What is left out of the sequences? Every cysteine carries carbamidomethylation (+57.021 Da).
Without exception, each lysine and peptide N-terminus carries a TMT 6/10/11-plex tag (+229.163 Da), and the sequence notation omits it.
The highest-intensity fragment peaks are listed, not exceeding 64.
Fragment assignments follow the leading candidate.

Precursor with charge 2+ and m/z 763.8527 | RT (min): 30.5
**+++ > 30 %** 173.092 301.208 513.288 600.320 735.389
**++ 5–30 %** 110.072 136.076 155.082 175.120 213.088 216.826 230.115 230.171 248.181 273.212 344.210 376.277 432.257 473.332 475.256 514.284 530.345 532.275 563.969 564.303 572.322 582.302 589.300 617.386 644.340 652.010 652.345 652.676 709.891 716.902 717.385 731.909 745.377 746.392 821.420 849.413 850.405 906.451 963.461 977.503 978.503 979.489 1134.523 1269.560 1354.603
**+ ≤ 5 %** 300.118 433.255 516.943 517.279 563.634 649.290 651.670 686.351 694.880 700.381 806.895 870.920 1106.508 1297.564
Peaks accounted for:
mz,ion
173.092,y2
230.115,y3
344.210,b1
475.256,b2
532.275,b3
589.300,b4
686.351,b5
849.413,b6
963.461,b8
1134.523,b10
1354.603,b12
155.082,y2-18
821.420,a6
136.076,immonium Y
230.171,intact tag
Proposed peptide: NMGGPYGGGNYGPG
Conf.: 0.99
Runners-up: none
PTMs: only the fixed ones | Formula: C63[13C]4H96N17[15N]O21S | Precursor error: +5.6 ppm | Matched intensity: 29% | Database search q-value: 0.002 | From protein: Heterogeneous nuclear ribonucleoproteins A2/B1 (Hnrnpa2b1, A7VJC2) | Location: 326-339 | Protein's organism: Rattus norvegicus | Measured neutral mass: 1525.691 Da | Peptide ends: one end was not made by the enzyme | Residues whose order the peaks leave open: G9-N10, P13-G14

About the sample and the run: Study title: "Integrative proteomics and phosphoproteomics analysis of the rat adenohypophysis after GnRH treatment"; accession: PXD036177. Sample source (organism): Rattus norvegicus. Recorded for this sample: material: adenohypophysis; multiplexed conditions: negative control and GnRH (gonadorelin) treated. The peptides result from digestion with trypsin. Acquisition details: instrument Q Exactive HF, fragmentation HCD.